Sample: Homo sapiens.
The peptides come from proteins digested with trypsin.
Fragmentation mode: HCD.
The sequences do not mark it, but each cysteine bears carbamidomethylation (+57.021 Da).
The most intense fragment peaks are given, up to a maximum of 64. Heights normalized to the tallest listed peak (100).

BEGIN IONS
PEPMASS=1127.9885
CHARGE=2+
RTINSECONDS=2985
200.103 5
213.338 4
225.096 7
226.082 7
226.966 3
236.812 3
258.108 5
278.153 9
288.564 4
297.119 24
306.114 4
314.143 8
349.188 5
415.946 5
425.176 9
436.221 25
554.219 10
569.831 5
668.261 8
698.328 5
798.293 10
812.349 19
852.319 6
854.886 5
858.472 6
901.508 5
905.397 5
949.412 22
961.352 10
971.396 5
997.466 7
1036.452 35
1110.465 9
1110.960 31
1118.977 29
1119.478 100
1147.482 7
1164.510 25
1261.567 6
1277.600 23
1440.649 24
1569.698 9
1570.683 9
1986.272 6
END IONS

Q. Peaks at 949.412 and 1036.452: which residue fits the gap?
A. Delta = 87.040; match: serine (S) (residue mass 87.032).

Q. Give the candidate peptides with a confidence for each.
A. QNAQEDEYIQSHNFDSAMK
Probability: 99%

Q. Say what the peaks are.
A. y2 +MK (278.153); y3 +A (349.188); y4 +S (436.221); y6 +FD (698.328); y7 +N (812.349); y8 +H (949.412); y9 +S (1036.452); y10 +Q (1164.510); y11 +I (1277.600); y12 +Y (1440.649); y13 +E (1569.698); b3 +QNA (314.143); y10-NH3 (1147.482); b2-H2O (225.096); b2-NH3 (226.082); b3-NH3 (297.119); b4-NH3 (425.176); b5-NH3 (554.219); b6-H2O (668.261); b7-NH3 (798.293); b8-NH3 (961.352); prec-H2O^2 (1118.977); prec-NH3^2 (1119.478); internal-AQ (200.103); internal-QE (258.108)

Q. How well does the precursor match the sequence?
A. The error is +1.2 ppm relative to the theoretical m/z of 1127.9871.

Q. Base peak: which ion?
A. The peak at m/z 1119.478 is assigned to prec-NH3^2, which represents the whole peptide after loss of ammonia.

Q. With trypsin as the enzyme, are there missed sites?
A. None were missed.